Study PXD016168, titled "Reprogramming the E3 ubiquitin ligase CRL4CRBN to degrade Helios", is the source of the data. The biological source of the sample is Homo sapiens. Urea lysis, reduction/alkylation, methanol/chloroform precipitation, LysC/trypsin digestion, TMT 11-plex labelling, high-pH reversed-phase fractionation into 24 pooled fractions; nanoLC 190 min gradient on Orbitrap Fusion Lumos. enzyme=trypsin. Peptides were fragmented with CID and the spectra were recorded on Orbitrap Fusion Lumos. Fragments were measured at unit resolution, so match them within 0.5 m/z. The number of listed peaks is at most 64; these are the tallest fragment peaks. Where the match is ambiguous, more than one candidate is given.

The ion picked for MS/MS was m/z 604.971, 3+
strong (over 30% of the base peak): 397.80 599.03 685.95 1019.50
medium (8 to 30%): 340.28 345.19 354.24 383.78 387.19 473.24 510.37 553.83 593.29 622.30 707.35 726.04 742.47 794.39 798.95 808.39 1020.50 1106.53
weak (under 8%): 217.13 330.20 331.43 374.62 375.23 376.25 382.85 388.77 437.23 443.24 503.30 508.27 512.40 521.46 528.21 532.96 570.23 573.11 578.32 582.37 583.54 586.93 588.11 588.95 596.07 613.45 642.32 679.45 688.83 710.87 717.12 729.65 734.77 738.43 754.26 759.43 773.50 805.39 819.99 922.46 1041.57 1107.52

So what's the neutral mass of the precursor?
1811.891 Da, which is the difference m/z − 1.00728 multiplied by 3.

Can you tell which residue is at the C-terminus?
Arginine (R)

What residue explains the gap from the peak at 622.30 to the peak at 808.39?
It works out to 186.09, which fits tryptophan (W) (residue mass 186.08).

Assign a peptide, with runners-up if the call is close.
{"[+229.1629]-DQPHSPNWNAVYR": 0.99}

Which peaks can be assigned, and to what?
- 437.23: y3
- 508.27: y4
- 622.30: y5
- 808.39: y6
- 922.46: y7
- 1019.50: y8
- 510.37: y8²⁺
- 1106.53: y9
- 553.83: y9²⁺
- 734.77: y12²⁺
- 345.19: b1
- 473.24: b2
- 570.23: b3
- 707.35: b4
- 354.24: b4²⁺
- 794.39: b5
- 397.80: b5²⁺
- 503.30: b7²⁺
- 688.83: b10²⁺
- 738.43: b11²⁺
- 819.99: b12²⁺
- 726.04: y12-H2O²⁺
- 599.03: parent-H2O³⁺
- 1020.50: y8 M+1
- 1107.52: y9 M+1

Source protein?
Cadherin-4 (CDH4, P55283), residues 419 to 431.

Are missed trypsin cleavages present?
It has none.

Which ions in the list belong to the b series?
b1, b2, b3, b4, b5, b7, b10, b11 and b12.